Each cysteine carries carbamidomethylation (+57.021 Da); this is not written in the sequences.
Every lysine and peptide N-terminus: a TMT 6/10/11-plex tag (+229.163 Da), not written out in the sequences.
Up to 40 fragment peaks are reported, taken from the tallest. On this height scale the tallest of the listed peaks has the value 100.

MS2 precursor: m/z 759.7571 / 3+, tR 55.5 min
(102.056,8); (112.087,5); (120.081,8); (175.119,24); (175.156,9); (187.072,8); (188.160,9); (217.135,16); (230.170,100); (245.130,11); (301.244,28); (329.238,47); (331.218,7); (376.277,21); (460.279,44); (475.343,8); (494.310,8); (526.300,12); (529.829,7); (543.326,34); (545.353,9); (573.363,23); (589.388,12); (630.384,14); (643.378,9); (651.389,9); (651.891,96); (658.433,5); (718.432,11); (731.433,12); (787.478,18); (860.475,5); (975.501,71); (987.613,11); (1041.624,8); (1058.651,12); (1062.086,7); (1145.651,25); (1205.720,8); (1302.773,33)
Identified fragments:
175.119	y1
543.326	y5
987.613	y7
494.310	y7^2+
1058.651	y8
529.829	y8^2+
1205.720	y9
1302.773	y10
651.891	y10^2+
329.238	b1
460.279	b2
573.363	b3
630.384	b4
860.475	b6
975.501	b7
526.300	y5-NH3
1041.624	y8-NH3
643.378	y10-NH3^2+
301.244	a1
187.072	internal GE
217.135	internal ML-CO
245.130	internal ML
102.056	imm E
112.087	imm R-NH3
120.081	imm F
230.170	cleaved tag
Match: VMLGETDPFASKPGTIR [very high]
Elemental formula: C96[13C]8H171N23[15N]2O29S | Theoretical neutral mass: 2276.2604 Da | Intensity explained: 80% | Bond coverage: 11 of 16 | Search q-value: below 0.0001 | Organism: Danio rerio | Precursor neutral mass: 2276.249 Da

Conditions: This one is from Danio rerio. Recorded for this sample: material: testis; time: 21 days exposure. Digest: trypsin. Acquisition was done on Q Exactive.